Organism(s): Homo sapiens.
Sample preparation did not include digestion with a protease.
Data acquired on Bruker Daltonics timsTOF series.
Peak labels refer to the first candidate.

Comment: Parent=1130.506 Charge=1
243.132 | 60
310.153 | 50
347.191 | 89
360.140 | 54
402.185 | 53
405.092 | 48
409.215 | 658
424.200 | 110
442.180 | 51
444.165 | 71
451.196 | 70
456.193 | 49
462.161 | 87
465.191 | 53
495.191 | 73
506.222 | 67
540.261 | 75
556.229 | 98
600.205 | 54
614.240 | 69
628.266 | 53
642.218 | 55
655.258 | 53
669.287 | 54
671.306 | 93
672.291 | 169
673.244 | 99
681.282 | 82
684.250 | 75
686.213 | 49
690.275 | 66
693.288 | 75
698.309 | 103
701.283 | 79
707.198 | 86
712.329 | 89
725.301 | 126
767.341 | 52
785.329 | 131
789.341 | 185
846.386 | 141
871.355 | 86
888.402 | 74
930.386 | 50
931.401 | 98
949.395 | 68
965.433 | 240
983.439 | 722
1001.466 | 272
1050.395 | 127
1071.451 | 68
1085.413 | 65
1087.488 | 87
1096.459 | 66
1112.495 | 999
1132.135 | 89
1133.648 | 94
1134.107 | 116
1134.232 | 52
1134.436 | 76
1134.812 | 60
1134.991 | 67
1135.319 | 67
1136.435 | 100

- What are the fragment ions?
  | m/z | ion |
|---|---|
| 409.215 | y3 |
| 725.301 | y7 |
| 888.402 | y8 |
| 1001.466 | y9 |
| 243.132 | b2 |
| 965.433 | b9 |
| 871.355 | y8-NH3 |
| 983.439 | y9-H2O |
| 1112.495 | prec-H2O |

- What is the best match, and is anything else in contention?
  EIYGGSDSRF
Estimated confidence: very high

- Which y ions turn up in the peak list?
  y3, y7, y8 and y9.

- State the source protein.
  Splicing factor 3B subunit 1 (SF3B1, O75533), residues 42 to 51.

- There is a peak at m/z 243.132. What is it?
  The ion b2 accounts for m/z 243.132: the first 2 residues (EI), charge 1+.